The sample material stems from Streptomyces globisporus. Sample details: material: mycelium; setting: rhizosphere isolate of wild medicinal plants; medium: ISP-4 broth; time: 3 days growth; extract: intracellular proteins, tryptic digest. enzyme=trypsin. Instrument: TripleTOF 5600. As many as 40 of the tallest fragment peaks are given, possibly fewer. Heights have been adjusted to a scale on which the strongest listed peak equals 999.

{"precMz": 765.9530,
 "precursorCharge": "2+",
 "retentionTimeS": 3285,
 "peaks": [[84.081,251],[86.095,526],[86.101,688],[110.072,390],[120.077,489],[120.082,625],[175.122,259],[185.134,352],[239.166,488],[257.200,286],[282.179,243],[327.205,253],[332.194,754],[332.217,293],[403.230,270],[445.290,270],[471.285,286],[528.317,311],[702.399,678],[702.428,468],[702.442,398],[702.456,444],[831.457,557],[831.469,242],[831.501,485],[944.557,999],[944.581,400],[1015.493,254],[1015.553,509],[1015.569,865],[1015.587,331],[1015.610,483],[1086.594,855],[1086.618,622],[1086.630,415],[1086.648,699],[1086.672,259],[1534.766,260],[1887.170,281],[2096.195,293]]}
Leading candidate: LAFLAALEPFLVAR (0.99)
Modifications: none
Elemental formula: C75H119N17O17
Precursor error: -3.6 ppm
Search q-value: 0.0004
Species: Streptomyces globisporus
Residues the ladder does not order: L1-F3, P9-A13
Ions assigned:
- immonium L/I, 86.095
- immonium F, 120.082
- y1, 175.122
- b3, 332.194
- internal-AFLA, 403.230
- internal-PFLVA, 528.317
- y6, 702.428
- y7, 831.469
- y8, 944.557
- y9, 1015.587
- y10, 1086.630